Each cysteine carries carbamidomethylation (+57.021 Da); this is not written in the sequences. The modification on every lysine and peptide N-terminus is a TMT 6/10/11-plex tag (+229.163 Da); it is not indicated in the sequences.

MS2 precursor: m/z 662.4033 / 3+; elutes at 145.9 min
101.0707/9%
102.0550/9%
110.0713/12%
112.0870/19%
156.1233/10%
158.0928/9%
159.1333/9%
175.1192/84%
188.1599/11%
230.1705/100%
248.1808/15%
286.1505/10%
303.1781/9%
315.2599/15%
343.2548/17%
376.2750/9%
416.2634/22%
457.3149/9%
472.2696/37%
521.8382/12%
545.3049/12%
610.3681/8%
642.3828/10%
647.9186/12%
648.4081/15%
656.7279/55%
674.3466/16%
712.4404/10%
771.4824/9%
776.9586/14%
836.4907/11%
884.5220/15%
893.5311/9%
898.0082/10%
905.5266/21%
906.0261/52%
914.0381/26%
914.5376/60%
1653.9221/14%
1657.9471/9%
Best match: LKVNELREELQR (confident)
Modifications: only the fixed ones
Elemental formula: C81[13C]8H155N23[15N]2O25
Precursor error: +2.3 ppm
Bonds covered: 8 of 11
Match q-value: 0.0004
Protein: Heterogeneous nuclear ribonucleoprotein U-like protein 1 (Hnrnpul1, Q8VDM6)
Species: Mus musculus
Peak assignments: 101.0707: imm. Q, 102.0550: imm. E, 112.0870: imm. R-NH3, 158.0928: y1-NH3, 175.1192: y1, 230.1705: cleaved tag, 286.1505: y2-NH3, 303.1781: y2, 315.2599: a1, 343.2548: b1, 416.2634: y3, 457.3149: b4(2+), 472.2696: y7(2+), 521.8382: b5(2+), 545.3049: y4, 647.9186: b7-NH3(2+), 656.7279: p-NH3(3+), 674.3466: y5, 712.4404: b8-NH3(2+), 776.9586: b9-NH3(2+)

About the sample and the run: The sample is from Mus musculus. Conditions of this sample: strain: C3H/10T1/2; material: cell lysate; extract: 4xS1m aptamer RNA pulldown, RNase A eluate. Digest: trypsin. Fragmentation was carried out by HCD, with LTQ Orbitrap Elite as the instrument.